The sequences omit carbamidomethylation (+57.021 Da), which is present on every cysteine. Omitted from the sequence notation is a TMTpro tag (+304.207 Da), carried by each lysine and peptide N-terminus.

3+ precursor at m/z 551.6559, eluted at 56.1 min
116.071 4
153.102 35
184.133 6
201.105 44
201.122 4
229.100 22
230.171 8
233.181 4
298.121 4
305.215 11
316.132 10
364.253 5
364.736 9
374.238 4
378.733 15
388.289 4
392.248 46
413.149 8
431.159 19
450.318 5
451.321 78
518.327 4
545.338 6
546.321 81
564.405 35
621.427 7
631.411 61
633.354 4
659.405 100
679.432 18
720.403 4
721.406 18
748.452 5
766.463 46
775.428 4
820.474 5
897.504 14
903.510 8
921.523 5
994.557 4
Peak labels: int PM-28 at 201.11, int PM at 229.10, int PMS-18 at 298.12, intact tag at 305.22, int PMS at 316.13, a1 at 364.25, b1 at 392.25, int PMSD at 431.16, y1 at 451.32, a3 at 518.33, b3 at 546.32, y2 at 564.41, a4 at 631.41, b4 at 659.41, y3 at 679.43, y4-18 at 748.45, y4 at 766.46, y5 at 897.50, y6 at 994.56
Candidates:
  SPGLPMSDLK (0.99)
Monoisotopic mass: 1651.9464 Da; Bonds covered: 8 of 9; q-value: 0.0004; Protein match: Myosin phosphatase Rho-interacting protein (MPRIP, Q6WCQ1); Position in protein: 619-628; Taxon: Homo sapiens; Order taken from the database: P2-G3

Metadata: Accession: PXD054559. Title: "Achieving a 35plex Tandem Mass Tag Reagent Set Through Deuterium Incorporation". Sample organism: Homo sapiens. Sample conditions: material: cells. The peptides come from proteins digested with trypsin. Fragmentation: HCD.